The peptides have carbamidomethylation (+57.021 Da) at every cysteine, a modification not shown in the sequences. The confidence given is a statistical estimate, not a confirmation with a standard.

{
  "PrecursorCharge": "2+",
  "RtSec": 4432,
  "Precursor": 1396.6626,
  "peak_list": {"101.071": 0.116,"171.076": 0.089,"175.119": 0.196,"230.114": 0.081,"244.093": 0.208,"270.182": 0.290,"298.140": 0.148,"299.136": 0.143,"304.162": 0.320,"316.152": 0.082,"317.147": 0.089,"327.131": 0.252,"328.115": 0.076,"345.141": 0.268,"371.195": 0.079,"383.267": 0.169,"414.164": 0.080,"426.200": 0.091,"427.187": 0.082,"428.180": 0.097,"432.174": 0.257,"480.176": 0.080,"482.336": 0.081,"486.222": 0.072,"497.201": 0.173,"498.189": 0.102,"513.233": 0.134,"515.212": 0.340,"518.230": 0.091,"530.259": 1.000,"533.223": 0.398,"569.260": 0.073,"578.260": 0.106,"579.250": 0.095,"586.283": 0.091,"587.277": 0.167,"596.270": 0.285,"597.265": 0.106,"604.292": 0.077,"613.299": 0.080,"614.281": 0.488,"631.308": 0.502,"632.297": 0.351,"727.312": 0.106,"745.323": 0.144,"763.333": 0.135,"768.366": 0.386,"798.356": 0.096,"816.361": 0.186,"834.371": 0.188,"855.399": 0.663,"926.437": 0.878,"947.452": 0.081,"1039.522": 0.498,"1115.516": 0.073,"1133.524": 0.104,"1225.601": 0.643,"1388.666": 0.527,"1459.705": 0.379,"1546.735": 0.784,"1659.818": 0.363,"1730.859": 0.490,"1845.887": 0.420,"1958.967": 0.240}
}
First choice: STQDTVMALDALSAYWIASHTPEER (0.99)
Modified residues: none
Monoisotopic mass: 2791.3123 Da
Share of listed intensity explained: 84%
Taxon: Zalophus californianus
Measured neutral mass: 2791.311 Da
Annotated peaks:
y1 175.119
y2 304.162
y4 530.259
y5 631.308
y6 768.366
y7 855.399
y8 926.437
y9 1039.522
y10 1225.601
y11 1388.666
y12 1459.705
y13 1546.735
y14 1659.818
y15 1730.859
y16 1845.887
y17 1958.967
b3 317.147
b4 432.174
b5 533.223
b6 632.297
b7 763.333
b8 834.371
b9 947.452
b11 1133.524
y4-NH3 513.233
y5-H2O 613.299
b2-H2O 171.076
b3-H2O 299.136
b4-H2O 414.164
b5-H2O 515.212
b6-H2O 614.281
b7-H2O 745.323
b8-H2O 816.361
b11-H2O 1115.516
a6 604.292
internal TQ 230.114
internal QD 244.093
internal DTV-H2O 298.140
internal DTV 316.152
internal TQD-H2O 327.131
internal TQD 345.141
internal ALDA 371.195
imm Q 101.071

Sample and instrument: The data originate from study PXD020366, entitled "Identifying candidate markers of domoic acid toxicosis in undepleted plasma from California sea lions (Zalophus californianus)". The sample originates from Zalophus californianus. Conditions of this sample: material: plasma, undepleted. Proteins were digested with trypsin. These spectra were measured on Orbitrap Fusion Lumos.